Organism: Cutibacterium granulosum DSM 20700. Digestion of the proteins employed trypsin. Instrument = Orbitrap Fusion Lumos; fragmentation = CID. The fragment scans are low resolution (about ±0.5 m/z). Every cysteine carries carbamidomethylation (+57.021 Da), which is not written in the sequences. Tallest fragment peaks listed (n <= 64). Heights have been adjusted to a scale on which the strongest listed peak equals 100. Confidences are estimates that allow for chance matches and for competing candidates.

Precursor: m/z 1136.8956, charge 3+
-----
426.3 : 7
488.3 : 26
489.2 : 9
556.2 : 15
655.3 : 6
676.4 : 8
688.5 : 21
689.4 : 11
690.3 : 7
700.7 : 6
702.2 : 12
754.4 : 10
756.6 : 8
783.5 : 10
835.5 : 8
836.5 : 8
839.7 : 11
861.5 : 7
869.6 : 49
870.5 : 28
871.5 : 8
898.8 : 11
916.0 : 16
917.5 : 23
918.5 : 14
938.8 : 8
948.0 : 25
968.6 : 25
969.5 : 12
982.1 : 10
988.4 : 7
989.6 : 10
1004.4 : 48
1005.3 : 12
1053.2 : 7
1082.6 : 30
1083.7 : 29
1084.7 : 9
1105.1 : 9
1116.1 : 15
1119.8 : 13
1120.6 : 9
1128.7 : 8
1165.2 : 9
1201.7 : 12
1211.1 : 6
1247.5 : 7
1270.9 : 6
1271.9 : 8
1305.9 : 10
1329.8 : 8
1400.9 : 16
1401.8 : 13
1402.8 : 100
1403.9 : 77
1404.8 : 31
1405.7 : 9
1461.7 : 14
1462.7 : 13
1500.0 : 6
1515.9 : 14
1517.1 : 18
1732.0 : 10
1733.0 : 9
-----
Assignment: FRHDVVDVNPHTLM(+15.99)TDIPGIFAGGDTVPSER (90%)
Chemical formula: C149H230N42O48S; Theoretical neutral mass: 3407.6568 Da; Precursor error: +2.4 ppm; Backbone bonds with an ion: 14 of 30; Neutral mass: 3407.665 Da
Fragment ions: {"y4": 488.3, "y6": 688.5, "y9": 917.5, "y10": 988.4, "y13": 1305.9, "y14": 1402.8, "y15": 1515.9, "y17": 1732.0, "y24++": 1270.9, "b4": 556.2, "b5": 655.3, "b6": 754.4, "b7": 869.6, "b8": 968.6, "b9": 1082.6, "b14++": 839.7, "b17++": 1004.4, "b21++": 1211.1, "b27++": 1461.7, "b12-NH3": 1400.9, "b20-H2O++": 1128.7, "y14++ or b18+++": 702.2, "y4 isotope": 489.2, "y6 isotope": 689.4, "b7 isotope": 870.5, "y9 isotope": 918.5, "b8 isotope": 969.5, "b12-NH3 isotope": 1401.8, "y14 isotope": 1403.9, "y17 isotope": 1733.0}